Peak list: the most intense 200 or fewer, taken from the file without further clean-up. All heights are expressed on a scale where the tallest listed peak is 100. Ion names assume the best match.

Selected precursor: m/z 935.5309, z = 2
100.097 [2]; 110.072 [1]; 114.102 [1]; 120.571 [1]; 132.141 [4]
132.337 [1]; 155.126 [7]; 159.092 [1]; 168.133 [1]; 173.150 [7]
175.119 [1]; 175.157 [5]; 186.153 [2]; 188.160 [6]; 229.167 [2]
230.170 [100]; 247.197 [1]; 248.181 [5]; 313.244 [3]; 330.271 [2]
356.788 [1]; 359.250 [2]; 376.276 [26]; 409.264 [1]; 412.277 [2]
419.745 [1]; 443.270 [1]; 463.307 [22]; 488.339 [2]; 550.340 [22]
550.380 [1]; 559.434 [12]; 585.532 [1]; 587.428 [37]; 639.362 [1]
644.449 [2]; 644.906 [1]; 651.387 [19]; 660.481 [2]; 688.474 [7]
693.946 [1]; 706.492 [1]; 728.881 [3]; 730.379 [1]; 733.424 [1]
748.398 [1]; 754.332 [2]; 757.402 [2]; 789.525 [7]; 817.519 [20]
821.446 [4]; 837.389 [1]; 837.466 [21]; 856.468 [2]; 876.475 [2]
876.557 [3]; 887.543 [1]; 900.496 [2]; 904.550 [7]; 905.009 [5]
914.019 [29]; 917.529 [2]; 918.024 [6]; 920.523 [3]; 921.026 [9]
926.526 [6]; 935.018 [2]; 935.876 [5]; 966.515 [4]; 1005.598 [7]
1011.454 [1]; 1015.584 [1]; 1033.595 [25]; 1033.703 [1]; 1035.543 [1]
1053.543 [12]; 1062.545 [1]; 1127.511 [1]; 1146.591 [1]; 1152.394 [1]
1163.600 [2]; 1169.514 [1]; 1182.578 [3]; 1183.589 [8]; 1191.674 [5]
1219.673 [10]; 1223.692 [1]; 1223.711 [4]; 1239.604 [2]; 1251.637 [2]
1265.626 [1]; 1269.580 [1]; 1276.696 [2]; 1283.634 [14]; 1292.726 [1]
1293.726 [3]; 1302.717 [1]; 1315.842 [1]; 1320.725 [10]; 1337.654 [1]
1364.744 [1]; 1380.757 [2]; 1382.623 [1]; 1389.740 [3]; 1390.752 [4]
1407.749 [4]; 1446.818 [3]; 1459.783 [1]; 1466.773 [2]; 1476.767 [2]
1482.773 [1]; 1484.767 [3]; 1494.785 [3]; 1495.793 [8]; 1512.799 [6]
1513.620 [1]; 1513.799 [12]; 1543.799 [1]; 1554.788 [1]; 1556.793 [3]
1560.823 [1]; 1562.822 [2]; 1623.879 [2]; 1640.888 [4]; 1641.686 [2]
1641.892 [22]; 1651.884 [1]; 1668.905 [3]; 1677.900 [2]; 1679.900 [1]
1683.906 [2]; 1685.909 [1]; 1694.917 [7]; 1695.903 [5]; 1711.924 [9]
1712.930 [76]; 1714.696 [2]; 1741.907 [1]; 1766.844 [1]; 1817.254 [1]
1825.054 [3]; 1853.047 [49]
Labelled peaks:
y_1 376.276
y_2 463.307
y_3 550.340
y_4 651.387
y_5 837.466
y_6 966.515
y_7 1053.543
y_8 1182.578
y_9 1283.634
b_1 587.428
b_2 688.474
b_3 817.519
b_4 904.550
b_5 1033.595
b_6 1219.673
b_7 1320.725
b_8 1407.749
b_9 1494.785
y_1-17 359.250
y_9-18 1265.626
b_5-18 1015.584
b_7-18 1302.717
b_8-18 1389.740
b_9-18 1476.767
a_1 559.434
a_2 660.481
a_3 789.525
a_4 876.557
a_5 1005.598
a_6 1191.674
a_7 1292.726
p-18^2+ 926.526
immonium W 159.092
intact tag 230.170
b_8-18 13C 1390.752
Leading candidate: (tmt)-K(tmt)TESEWTSSK(tmt) (secure)
Modified residues: a TMT 6/10/11-plex tag on the N-terminus, a TMT 6/10/11-plex tag on K1 and a TMT 6/10/11-plex tag on K10 | Molecular formula: C74[13C]12H139N16[15N]3O26 | Backbone bonds with an ion: 9 of 9 | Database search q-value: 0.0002

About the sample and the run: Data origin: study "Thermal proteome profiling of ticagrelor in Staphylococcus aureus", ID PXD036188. The specimen is from Staphylococcus aureus. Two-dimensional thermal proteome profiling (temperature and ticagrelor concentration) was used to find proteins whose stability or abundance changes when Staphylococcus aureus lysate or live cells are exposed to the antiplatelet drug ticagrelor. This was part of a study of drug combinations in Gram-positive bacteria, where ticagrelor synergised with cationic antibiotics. Conditions of this sample: tmt mix: ticagrelor doses and temperatures (2D thermal proteome profiling). Protein cleavage by trypsin. Acquisition was done on Q Exactive.